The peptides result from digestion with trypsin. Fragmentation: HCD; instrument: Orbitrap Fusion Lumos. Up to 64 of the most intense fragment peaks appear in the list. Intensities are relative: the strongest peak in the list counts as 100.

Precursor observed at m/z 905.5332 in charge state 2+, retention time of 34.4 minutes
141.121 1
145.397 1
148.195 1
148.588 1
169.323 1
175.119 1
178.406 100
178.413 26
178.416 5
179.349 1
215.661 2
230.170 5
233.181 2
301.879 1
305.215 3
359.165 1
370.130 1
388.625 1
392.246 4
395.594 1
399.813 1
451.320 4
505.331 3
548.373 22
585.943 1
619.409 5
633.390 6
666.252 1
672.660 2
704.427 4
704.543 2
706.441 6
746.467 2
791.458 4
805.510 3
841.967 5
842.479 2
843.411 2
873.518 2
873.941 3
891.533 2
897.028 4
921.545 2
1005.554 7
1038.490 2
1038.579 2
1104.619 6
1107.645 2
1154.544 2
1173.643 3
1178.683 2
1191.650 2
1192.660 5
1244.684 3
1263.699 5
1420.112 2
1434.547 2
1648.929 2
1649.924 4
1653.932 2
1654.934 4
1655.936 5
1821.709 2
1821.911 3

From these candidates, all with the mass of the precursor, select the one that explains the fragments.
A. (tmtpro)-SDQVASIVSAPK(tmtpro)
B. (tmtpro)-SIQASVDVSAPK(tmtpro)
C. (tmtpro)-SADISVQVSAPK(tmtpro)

B; (tmtpro)-SIQASVDVSAPK(tmtpro).

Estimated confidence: 99%
Peak assignments:
ion	m/z
y1	451.320
y2	548.373
y3	619.409
y4	706.441
y5	805.510
b1	392.246
b2	505.331
b3	633.390
b4	704.427
b5	791.458
b7	1005.554
b8	1104.619
b9	1191.650
b9-H2O	1173.643
b10-H2O	1244.684
cleaved tag	305.215